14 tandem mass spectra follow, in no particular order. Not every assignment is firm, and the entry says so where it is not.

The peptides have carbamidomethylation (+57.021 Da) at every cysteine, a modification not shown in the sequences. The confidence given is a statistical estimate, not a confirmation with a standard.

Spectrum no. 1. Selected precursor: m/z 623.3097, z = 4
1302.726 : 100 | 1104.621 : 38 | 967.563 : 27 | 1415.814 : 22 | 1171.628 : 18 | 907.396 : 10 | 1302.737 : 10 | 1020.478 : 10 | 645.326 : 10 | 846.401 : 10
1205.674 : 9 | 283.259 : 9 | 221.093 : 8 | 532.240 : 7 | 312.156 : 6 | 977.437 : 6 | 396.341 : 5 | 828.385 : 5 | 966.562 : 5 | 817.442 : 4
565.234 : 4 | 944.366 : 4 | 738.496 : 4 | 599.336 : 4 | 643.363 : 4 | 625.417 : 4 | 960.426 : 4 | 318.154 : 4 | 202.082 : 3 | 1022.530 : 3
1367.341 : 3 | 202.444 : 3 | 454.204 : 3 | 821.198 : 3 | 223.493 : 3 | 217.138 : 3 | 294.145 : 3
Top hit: GYLT(ph)DLNSMIPTHGGDINDIK(+4)K(+4)
Confidence: highly likely
Assigned peaks:
y2 283.259
y3 396.341
y5 625.417
y6 738.496
y9 967.563
y10 1104.621
y11 1205.674
y12 1302.726
y13 1415.814
y15^2 817.442
b2 221.093
b8 944.366
y12-NH3^2 643.363
b5-H3PO4 532.240
b6-H3PO4 645.326
b8-H3PO4 846.401
b9-H3PO4 977.437
int NS 202.082
int PTHGGD 565.234

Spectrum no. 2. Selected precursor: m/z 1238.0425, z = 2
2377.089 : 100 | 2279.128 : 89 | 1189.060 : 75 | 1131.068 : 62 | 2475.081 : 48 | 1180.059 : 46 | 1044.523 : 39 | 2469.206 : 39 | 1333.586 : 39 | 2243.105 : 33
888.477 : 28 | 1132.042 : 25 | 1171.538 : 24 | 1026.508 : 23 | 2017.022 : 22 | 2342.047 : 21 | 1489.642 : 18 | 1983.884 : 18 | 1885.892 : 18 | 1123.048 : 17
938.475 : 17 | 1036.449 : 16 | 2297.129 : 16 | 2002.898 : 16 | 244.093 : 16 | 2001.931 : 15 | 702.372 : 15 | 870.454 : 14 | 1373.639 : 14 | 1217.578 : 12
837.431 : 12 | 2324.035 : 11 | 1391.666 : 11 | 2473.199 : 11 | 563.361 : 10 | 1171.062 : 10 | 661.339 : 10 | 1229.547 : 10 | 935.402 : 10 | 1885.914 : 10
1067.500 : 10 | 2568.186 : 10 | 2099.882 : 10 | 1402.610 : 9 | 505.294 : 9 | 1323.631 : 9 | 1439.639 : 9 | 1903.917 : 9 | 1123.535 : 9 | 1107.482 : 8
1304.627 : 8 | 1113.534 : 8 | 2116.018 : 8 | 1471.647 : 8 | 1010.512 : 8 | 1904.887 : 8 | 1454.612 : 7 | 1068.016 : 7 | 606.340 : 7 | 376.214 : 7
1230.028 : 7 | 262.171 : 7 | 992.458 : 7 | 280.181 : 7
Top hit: NEK(+4)PTQSVSS(ph)PEATSGSTGS(ph)VEK(+4)
Confidence: about even
Close rivals: NEK(+4)PTQSVSS(ph)PEATSGST(ph)GSVEK(+4) (less likely); NEK(+4)PTQSVSS(ph)PEATSGS(ph)TGSVEK(+4) (less likely); NEK(+4)PTQSVS(ph)SPEATSGSTGS(ph)VEK(+4) (less likely)
Too few site-determining ions to place the modification firmly.
Assigned peaks for the leading candidate:
y2 280.181
y9 935.402
y10 1036.449
y11 1107.482
y13 1333.586
y20 2099.882
b2 244.093
b3 376.214
b6 702.372
b8 888.477
b13 1439.639
y2-H2O 262.171
y5-H3PO4 505.294
y6-H3PO4 606.340
y9-H3PO4 837.431
y10-H3PO4 938.475
y14-H3PO4 1402.610
y15-H3PO4 1489.642
y22-H3PO4^2 1132.042
b8-H2O 870.454
b10-H3PO4 1044.523
p-H3PO4^2 1189.060
p 2475.081

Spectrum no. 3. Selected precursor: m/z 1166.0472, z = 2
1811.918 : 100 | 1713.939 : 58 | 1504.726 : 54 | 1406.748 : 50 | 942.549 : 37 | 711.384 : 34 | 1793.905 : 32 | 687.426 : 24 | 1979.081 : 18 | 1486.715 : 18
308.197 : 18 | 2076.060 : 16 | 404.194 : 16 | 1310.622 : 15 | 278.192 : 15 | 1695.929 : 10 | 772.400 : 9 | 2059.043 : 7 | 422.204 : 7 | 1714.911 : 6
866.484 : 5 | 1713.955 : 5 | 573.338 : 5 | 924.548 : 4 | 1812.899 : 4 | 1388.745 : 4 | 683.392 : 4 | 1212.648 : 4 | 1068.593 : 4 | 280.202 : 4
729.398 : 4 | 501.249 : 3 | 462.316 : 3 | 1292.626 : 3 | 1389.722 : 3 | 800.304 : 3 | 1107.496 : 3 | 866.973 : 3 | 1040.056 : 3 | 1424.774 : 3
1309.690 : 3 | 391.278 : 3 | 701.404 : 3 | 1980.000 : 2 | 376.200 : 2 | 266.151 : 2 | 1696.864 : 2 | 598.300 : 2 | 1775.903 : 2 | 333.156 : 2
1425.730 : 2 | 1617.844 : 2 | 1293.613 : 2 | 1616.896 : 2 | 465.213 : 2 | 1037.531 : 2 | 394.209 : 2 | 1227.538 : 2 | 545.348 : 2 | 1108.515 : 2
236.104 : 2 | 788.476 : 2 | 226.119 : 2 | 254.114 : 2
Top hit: SS(ph)PPAPPLPPGSGS(ph)PGTPQALPR(+6)
Confidence: about even
Close rivals: S(ph)SPPAPPLPPGSGS(ph)PGTPQALPR(+6) (about even)
Too few site-determining ions to place the modification firmly.
Assigned peaks for the leading candidate:
y2 278.192
y3 391.278
y4 462.316
y6 687.426
y7 788.476
y9 942.549
y13 1310.622
y15 1504.726
y18 1811.918
y20 1980.000
y11-H3PO4 1068.593
y13-H3PO4 1212.648
y14-H3PO4 1309.690
y15-H3PO4 1406.748
y15-H2O 1486.715
y17-H3PO4 1616.896
y17-H2O 1696.864
y18-H3PO4 1713.939
y18-H2O 1793.905
y21-H3PO4 1979.081
y21-H2O 2059.043
b3-H3PO4 254.114
b5-H3PO4 422.204
b8-H3PO4 729.398
int PQ 226.119
int PPA 266.151
int PPL 308.197
int PPAPPL 573.338

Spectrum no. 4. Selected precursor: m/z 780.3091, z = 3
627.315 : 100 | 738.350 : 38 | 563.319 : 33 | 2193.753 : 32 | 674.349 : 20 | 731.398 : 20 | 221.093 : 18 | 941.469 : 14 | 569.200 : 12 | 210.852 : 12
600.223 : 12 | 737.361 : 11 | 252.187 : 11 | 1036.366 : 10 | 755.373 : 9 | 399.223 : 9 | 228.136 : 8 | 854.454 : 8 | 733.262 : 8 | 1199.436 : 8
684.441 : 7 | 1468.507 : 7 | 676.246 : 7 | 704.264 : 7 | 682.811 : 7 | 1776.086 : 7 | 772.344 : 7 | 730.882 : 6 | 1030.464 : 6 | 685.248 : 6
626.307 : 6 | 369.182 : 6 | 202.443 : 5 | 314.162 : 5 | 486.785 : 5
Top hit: YGGDSDHPS(ph)DGETSVQPMM(ox)TK(+4)
Confidence: about even
Close rivals: YGGDS(ph)DHPSDGETSVQPMM(ox)TK(+4) (about even)
Too few site-determining ions to place the modification firmly.
Assigned peaks for the leading candidate:
y2 252.187
y3 399.223
y5 627.315
y5^2 314.162
y6 755.373
y7 854.454
y8 941.469
b2 221.093
y5-CH4SO 563.319
y6-H2O 737.361
y6-NH3 738.350
y6-H2O^2 369.182
b12-H3PO4 1199.436
b12-H3PO4^2 600.223
int VQ 228.136

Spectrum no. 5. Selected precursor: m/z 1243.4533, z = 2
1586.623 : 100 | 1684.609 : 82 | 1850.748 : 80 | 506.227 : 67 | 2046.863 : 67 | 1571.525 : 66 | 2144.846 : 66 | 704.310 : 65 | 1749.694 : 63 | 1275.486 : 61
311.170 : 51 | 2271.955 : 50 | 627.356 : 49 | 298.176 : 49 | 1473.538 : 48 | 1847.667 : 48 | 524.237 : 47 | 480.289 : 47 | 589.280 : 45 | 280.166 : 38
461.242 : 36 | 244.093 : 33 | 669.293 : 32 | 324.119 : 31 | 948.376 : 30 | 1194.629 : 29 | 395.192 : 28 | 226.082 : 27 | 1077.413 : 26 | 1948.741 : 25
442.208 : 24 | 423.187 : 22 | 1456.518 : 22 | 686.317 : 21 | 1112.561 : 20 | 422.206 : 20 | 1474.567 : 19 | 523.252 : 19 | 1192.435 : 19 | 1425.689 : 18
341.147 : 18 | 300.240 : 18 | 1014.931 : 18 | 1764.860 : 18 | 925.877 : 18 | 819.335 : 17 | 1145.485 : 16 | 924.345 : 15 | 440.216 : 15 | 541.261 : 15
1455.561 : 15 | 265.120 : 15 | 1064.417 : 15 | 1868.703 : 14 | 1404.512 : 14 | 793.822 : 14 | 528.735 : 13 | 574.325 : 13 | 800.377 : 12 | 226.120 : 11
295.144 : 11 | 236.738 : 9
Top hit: QDPVTYIS(ph)ET(ph)DEEDDFMCK(+4)
Confidence: almost certain
Assigned peaks:
y2 311.170
y3 442.208
y4 589.280
y5 704.310
y6 819.335
y7 948.376
y8 1077.413
y9 1192.435
b2 244.093
b3 341.147
b4 440.216
b5 541.261
y10-H3PO4 1275.486
y11-H3PO4 1404.512
y12-H3PO4 1571.525
y14-H3PO4 1847.667
y14-H3PO4^2 924.345
y15-H3PO4 1948.741
y17-H3PO4 2144.846
b2-H2O 226.082
b3-NH3 324.119
b4-H2O 422.206
b4-NH3 423.187
b5-H2O 523.252
b5-NH3 524.237
b6-H2O 686.317
b7-NH3 800.377
int TY 265.120
int PVT-H2O 280.166
int PVT 298.176
int PVTY 461.242
int PVTYI 574.325

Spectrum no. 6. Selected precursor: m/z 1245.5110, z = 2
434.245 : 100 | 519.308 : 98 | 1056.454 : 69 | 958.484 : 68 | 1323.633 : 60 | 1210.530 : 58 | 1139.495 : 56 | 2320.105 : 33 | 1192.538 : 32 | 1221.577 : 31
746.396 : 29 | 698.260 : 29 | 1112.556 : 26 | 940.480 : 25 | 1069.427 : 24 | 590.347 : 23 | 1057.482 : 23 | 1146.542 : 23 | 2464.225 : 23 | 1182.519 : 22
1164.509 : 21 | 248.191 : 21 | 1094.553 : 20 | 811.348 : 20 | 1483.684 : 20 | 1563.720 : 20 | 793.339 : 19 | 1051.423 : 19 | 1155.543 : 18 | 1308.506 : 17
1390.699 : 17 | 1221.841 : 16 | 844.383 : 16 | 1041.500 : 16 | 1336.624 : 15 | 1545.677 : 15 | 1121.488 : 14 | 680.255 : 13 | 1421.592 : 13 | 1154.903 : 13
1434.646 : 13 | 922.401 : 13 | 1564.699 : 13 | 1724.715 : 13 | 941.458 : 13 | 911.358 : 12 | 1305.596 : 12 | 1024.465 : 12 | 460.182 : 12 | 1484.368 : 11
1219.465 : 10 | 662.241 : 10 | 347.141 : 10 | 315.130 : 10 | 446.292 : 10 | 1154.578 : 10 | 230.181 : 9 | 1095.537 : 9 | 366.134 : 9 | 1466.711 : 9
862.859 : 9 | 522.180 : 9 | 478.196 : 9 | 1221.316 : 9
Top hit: SASSYSDIEEIAT(ph)PDSS(ph)APSSPK(+4)
Confidence: about even
Close rivals: SASSYSDIEEIAT(ph)PDS(ph)SAPSSPK(+4) (about even)
Too few site-determining ions to place the modification firmly.
Assigned peaks for the leading candidate:
y2 248.191
y5 519.308
y6 590.347
y8 844.383
y10 1056.454
y12 1308.506
y13 1421.592
b7 698.260
b8 811.348
b10 1069.427
b11 1182.519
y2-H2O 230.181
y8-H3PO4 746.396
y10-H3PO4 958.484
y11-H3PO4 1139.495
y11-H2O 1219.465
y12-H3PO4 1210.530
b4-H2O 315.130
b5-H2O 478.196
b7-H2O 680.255
b8-H2O 793.339
b10-H2O 1051.423
b11-H2O 1164.509

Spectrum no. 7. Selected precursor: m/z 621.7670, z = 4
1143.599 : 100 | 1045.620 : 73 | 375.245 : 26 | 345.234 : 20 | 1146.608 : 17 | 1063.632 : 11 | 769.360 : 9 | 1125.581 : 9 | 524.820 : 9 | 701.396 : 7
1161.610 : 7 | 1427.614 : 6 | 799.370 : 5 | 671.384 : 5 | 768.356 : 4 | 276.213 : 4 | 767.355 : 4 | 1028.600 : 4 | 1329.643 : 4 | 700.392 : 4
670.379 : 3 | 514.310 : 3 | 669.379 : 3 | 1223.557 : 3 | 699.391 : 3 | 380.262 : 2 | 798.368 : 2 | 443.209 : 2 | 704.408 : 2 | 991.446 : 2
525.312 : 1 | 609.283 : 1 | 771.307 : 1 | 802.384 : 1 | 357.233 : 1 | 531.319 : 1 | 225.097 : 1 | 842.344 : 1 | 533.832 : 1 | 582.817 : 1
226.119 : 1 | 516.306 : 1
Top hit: SHCLSEGATNPQISHSNS(ph)MQGR(+6)
Confidence: about even
Close rivals: SHCLSEGATNPQISHS(ph)NSMQGR(+6) (less likely)
Too few site-determining ions to place the modification firmly.
Assigned peaks for the leading candidate:
y12 1427.614
b2 225.097
b7 771.307
b8 842.344
y7-H3PO4 767.355
y9-H3PO4 991.446
y12-H3PO4 1329.643

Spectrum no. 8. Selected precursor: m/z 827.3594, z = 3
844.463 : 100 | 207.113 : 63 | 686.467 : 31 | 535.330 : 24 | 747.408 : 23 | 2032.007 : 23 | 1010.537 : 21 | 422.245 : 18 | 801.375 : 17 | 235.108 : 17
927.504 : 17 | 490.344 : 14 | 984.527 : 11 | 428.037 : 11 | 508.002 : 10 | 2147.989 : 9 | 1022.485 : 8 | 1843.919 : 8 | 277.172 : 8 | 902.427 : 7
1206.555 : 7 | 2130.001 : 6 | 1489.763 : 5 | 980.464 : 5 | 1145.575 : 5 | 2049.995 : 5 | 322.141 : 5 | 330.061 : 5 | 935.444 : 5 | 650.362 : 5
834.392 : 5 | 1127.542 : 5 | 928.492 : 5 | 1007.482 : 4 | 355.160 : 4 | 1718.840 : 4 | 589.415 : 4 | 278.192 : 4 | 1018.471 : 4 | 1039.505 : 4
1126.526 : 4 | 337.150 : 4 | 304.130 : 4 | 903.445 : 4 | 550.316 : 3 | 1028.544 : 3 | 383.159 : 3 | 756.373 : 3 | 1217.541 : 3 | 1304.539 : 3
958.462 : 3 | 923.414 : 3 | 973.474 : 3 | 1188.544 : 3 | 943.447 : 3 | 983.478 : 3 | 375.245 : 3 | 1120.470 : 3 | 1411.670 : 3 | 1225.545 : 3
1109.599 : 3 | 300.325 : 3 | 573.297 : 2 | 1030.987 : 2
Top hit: SFSTGS(ph)DLGHWVTT(ph)PPDIPGSR(+6)
Confidence: highly likely
Close rivals: SFST(ph)GSDLGHWVTT(ph)PPDIPGSR(+6) (less likely)
Too few site-determining ions to place the modification firmly.
Assigned peaks for the leading candidate:
y4 422.245
y5 535.330
y6 650.362
y7 747.408
y8 844.463
y10 1126.526
y12 1411.670
y15 1718.840
b2 235.108
b3 322.141
y9-H3PO4 927.504
y10-H3PO4 1028.544
y18-H3PO4^2 980.464
y19-H3PO4^2 1030.987
y20-H3PO4 2147.989
b3-H2O 304.130
a2 207.113

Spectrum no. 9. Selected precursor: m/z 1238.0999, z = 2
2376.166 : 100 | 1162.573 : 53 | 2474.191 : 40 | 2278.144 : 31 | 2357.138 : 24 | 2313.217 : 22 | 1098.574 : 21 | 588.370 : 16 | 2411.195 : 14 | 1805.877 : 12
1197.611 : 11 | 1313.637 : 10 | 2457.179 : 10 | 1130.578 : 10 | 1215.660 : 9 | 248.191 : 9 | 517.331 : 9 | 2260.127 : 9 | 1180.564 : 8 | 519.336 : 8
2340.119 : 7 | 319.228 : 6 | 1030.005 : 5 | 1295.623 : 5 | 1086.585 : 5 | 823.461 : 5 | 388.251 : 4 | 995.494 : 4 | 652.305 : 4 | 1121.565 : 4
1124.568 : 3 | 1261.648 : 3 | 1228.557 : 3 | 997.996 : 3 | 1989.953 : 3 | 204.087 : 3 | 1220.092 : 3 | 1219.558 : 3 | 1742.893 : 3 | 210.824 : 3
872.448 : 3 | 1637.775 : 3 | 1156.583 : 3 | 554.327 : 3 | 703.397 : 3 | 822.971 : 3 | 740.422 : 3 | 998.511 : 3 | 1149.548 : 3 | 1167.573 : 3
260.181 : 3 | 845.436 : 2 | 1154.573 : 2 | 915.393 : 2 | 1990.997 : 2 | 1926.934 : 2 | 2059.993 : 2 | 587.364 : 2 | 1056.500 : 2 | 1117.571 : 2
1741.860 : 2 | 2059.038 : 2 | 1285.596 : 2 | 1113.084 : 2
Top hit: VSK(+4)S(ph)PSPASTSTVPNM(ox)TDAPTAPK(+4)
Confidence: highly likely
Close rivals: VS(ph)K(+4)SPSPASTSTVPNM(ox)TDAPTAPK(+4) (less likely)
Too few site-determining ions to place the modification firmly.
Assigned peaks for the leading candidate:
y2 248.191
y5 517.331
y6 588.370
y7 703.397
y11 1162.573
y12 1261.648
y18 1805.877
y20 1989.953
y20^2 995.494
y23 2376.166
b3 319.228
b13 1313.637
y11-CH4SO 1098.574
y23-H3PO4 2278.144
b4-H3PO4 388.251
b6-H2O 652.305
b8-H3PO4 740.422
b13-H3PO4 1215.660
b13-H2O 1295.623
b21-H3PO4^2 1030.005

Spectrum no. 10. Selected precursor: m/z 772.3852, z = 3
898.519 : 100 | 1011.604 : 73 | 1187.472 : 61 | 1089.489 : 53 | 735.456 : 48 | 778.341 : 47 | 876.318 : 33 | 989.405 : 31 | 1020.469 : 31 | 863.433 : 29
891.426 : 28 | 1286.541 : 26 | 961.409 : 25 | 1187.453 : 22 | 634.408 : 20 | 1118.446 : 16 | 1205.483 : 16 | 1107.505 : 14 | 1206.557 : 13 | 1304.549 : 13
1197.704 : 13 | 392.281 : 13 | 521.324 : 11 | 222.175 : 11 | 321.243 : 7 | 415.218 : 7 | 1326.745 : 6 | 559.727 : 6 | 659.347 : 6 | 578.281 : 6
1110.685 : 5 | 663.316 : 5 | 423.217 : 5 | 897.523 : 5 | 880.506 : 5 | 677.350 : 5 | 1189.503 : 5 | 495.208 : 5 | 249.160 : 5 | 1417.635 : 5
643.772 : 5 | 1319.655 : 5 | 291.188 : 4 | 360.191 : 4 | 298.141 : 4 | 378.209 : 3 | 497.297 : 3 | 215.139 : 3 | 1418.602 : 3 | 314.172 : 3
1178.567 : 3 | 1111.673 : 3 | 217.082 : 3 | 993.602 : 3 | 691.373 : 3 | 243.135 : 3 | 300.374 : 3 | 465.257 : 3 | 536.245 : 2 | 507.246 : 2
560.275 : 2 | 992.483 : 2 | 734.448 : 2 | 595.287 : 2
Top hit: R(+6)QSSES(ph)DIESVIYTIEAVAK(+4)
Confidence: about even
Close rivals: R(+6)QSS(ph)ESDIESVIYTIEAVAK(+4) (less likely); R(+6)QS(ph)SESDIESVIYTIEAVAK(+4) (less likely)
Too few site-determining ions to place the modification firmly.
Assigned peaks for the leading candidate:
y2 222.175
y3 321.243
y4 392.281
y5 521.324
y6 634.408
y7 735.456
y8 898.519
y9 1011.604
y11 1197.704
y12 1326.745
b2 291.188
b7 876.318
b8 989.405
b8^2 495.208
b9 1118.446
b9^2 559.727
b10 1205.483
b11 1304.549
b12 1417.635
y8-H2O 880.506
y9-H2O 993.602
y9-H2O^2 497.297
b6-H3PO4 663.316
b7-H3PO4 778.341
b8-H3PO4 891.426
b9-H3PO4 1020.469
b10-H3PO4 1107.505
b10-H2O 1187.472
b11-H2O 1286.541
b11-H2O^2 643.772
b12-H3PO4 1319.655
a8 961.409
int TI 215.139
int SE 217.082
int IE 243.135
int IEA 314.172
int TIEA 415.218
int YTIE 507.246

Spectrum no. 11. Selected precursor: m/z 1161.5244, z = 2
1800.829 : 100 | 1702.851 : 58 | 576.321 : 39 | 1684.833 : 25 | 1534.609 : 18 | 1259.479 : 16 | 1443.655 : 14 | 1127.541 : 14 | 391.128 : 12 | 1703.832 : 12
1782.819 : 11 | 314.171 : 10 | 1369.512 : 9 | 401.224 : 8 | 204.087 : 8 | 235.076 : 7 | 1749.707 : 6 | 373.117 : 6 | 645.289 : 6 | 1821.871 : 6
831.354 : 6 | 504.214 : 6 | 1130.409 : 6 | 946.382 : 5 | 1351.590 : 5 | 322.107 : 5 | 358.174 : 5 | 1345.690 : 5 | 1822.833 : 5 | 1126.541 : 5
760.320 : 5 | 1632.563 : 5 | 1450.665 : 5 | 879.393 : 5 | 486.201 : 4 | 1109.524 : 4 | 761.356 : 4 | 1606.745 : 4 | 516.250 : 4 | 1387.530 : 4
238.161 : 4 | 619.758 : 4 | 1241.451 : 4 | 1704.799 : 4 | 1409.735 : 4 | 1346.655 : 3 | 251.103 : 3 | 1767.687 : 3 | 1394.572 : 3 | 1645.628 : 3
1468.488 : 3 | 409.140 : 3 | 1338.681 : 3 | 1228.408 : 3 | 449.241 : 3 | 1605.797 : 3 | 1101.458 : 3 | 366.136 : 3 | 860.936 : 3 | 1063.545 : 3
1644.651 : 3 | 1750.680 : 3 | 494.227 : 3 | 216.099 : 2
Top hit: SM(ox)SSIPPYPASSLASSS(ph)PPGSGR(+6)
Confidence: about even
Close rivals: SM(ox)SSIPPYPASSLAS(ph)SSPPGSGR(+6) (less likely); SM(ox)SSIPPYPASSLASS(ph)SPPGSGR(+6) (less likely)
Too few site-determining ions to place the modification firmly.
Assigned peaks for the leading candidate:
y2 238.161
y6 576.321
y15 1443.655
y18 1800.829
b2 235.076
b3 322.107
b4 409.140
b8 879.393
y15-H3PO4 1345.690
y17-H3PO4 1605.797
y18-H3PO4 1702.851
y18-H2O 1782.819
b4-H2O 391.128
b5-H2O 504.214
int PYPAS 516.250

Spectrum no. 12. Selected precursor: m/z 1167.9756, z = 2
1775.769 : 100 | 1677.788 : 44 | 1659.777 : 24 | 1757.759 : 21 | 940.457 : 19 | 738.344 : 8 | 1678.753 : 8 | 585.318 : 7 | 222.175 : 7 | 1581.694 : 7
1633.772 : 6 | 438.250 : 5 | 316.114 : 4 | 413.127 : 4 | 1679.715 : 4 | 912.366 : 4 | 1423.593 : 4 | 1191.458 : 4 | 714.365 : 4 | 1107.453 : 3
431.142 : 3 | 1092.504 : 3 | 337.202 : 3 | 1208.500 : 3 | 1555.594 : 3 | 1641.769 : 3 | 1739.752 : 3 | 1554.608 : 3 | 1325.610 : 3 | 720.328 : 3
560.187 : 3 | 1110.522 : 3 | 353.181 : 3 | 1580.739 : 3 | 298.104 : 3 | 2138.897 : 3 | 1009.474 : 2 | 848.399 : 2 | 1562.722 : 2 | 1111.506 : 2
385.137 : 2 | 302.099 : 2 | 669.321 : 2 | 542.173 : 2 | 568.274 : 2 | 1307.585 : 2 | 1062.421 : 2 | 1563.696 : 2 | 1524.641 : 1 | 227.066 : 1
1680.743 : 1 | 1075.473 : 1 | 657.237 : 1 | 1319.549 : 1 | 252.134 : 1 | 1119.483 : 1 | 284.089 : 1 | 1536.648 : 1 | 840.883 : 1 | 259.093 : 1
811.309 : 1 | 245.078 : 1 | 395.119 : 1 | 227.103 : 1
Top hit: EDGEEPPGTSQTS(ph)PEEFTDAK(+4)
Confidence: almost certain
Assigned peaks:
y2 222.175
y3 337.202
y4 438.250
y5 585.318
y6 714.365
y8 940.457
y9 1107.453
y10 1208.500
y12 1423.593
y13 1524.641
y16 1775.769
b2 245.078
b3 302.099
b4 431.142
b5 560.187
b6 657.237
b8 811.309
b9 912.366
y9-H3PO4 1009.474
y10-H3PO4 1110.522
y12-H3PO4 1325.610
y15-H3PO4 1580.739
y16-H3PO4 1677.788
y16-H2O 1757.759
b2-H2O 227.066
b3-H2O 284.089
b4-H2O 413.127
b5-H2O 542.173
int EP 227.103
int PPG 252.134
int EE 259.093
int GEE-H2O 298.104
int GEE 316.114
int PPGT 353.181
int PPGTSQ 568.274

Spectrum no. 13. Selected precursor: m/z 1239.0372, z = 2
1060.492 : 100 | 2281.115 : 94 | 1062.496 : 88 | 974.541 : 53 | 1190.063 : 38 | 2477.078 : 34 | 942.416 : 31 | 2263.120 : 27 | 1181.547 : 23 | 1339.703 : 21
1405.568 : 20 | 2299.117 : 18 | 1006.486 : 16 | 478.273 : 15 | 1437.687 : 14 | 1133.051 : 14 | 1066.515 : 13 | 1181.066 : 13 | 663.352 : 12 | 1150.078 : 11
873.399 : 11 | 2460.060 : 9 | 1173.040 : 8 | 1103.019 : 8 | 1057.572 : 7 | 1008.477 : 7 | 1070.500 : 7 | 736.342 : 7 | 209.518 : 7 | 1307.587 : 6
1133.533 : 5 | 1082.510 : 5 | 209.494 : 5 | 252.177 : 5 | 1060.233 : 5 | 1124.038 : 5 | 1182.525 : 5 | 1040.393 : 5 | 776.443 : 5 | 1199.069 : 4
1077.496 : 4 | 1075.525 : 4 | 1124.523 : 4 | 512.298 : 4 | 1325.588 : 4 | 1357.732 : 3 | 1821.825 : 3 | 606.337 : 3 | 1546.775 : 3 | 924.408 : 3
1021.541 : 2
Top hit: SSPVNNHHS(ph)PGQT(ph)PTLGQPEAR(+6)
Confidence: almost certain
Assigned peaks:
y2 252.177
y4 478.273
y5 606.337
y6 663.352
y7 776.443
y9 974.541
y13 1437.687
b7 736.342
b8 873.399
b9 1040.393
y10-H3PO4 1057.572
y13-H3PO4 1339.703
y20-H3PO4^2 1103.019
b9-H3PO4 942.416
b13-H3PO4 1405.568
p-H3PO4^2 1190.063
p 2477.078

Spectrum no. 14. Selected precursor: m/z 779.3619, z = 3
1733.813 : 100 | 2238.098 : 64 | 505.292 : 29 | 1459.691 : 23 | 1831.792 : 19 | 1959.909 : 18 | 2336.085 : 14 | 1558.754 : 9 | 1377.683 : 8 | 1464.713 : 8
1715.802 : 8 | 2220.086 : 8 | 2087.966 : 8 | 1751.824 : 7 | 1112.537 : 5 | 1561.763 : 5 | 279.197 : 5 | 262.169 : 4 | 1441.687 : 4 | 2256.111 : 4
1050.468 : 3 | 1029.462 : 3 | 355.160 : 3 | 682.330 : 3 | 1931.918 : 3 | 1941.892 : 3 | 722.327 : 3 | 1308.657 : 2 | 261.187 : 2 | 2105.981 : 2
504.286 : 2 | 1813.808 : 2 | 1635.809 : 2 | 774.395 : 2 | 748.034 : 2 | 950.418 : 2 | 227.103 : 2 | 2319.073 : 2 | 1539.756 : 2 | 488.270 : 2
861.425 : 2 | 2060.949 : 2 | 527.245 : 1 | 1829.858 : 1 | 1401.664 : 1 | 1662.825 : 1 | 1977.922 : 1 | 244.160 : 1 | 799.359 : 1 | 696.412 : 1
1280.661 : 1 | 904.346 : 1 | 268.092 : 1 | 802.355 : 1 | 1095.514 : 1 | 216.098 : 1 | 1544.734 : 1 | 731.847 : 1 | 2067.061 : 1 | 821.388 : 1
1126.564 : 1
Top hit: GDR(+6)EEEVER(+6)PVS(ph)SPGDPEQK(+4)
Confidence: highly likely
Close rivals: GDR(+6)EEEVER(+6)PVSS(ph)PGDPEQK(+4) (less likely)
Too few site-determining ions to place the modification firmly.
Assigned peaks for the leading candidate:
y2 279.197
y4 505.292
y7 774.395
y8 861.425
b8 950.418
b9 1112.537
b11 1308.657
b16 1831.792
y2-H2O 261.187
y2-NH3 262.169
y4-NH3 488.270
y11-H3PO4 1126.564
b9-NH3 1095.514
b12-H3PO4 1377.683
b13-H3PO4 1464.713
b14-H3PO4 1561.763
b16-H3PO4 1733.813
b18-H3PO4 1959.909
b19-H3PO4 2087.966
a11 1280.661
p 2336.085
int PE 227.103
int PEQ 355.160

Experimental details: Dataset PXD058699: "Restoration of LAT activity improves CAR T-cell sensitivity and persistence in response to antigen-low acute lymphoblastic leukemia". The biological source of the sample is Homo sapiens. Digestion of the proteins employed trypsin. Note that the instrument was Q Exactive HF-X. Fragments with a clear isotope pattern were recalculated as singly charged ions.